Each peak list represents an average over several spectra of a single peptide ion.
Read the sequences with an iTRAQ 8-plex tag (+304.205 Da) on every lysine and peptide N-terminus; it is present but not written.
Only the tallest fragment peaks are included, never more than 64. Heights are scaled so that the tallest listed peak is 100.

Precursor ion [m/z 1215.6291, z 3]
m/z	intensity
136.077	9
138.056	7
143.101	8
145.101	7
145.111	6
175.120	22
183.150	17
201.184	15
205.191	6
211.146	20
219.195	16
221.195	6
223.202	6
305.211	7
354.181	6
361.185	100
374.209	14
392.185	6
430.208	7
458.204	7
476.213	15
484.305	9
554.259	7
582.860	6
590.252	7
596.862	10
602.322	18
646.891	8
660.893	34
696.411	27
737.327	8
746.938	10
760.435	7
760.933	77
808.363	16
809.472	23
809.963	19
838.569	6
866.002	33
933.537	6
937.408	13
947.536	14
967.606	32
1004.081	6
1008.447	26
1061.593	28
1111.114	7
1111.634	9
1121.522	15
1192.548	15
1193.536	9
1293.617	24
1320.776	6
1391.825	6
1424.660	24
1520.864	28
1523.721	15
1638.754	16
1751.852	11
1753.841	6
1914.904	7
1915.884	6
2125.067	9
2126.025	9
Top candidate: TKEPGAQAEPLYLDVMTALAEAFNN(+0.98)GER [99%]
Modifications: deamidation on N25; Chemical formula: C146[13C]14H254N40[15N]2O52S; Calculated monoisotopic mass: 3643.8653 Da; Bonds covered: 23 of 27; Protein: Probable pyruvate-flavodoxin oxidoreductase (ydbK, P52647)
Peak labels:
- immonium Y, 136.077
- y1, 175.120
- internal PL-CO, 183.150
- internal PL, 211.146
- tag ion, 305.211
- internal PGAQ, 354.181
- y3, 361.185
- internal PLY, 374.209
- internal YLD, 392.185
- y4-H2O, 458.204
- y4, 476.213
- b3^2, 484.305
- internal PGAQAE, 554.259
- y5, 590.252
- b6^2, 596.862
- internal PLYLD, 602.322
- b7^2, 660.893
- b8^2, 696.411
- y6, 737.327
- b9^2, 760.933
- y7, 808.363
- b10^2, 809.472
- b10^2+i, 809.963
- b2, 838.569
- b11^2, 866.002
- y8, 937.408
- b12^2, 947.536
- b3, 967.606
- b13^2, 1004.081
- y9, 1008.447
- b14^2, 1061.593
- b15^2, 1111.114
- b15^2+i, 1111.634
- y10, 1121.522
- y11, 1192.548
- y11+i, 1193.536
- y12, 1293.617
- b7, 1320.776
- b8, 1391.825
- y13, 1424.660
- b9, 1520.864
- y14, 1523.721
- y15, 1638.754
- y16, 1751.852
- y17, 1914.904
- y17+i, 1915.884
- y19, 2125.067

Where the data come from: organism=Escherichia coli. Note that fragmentation was by HCD.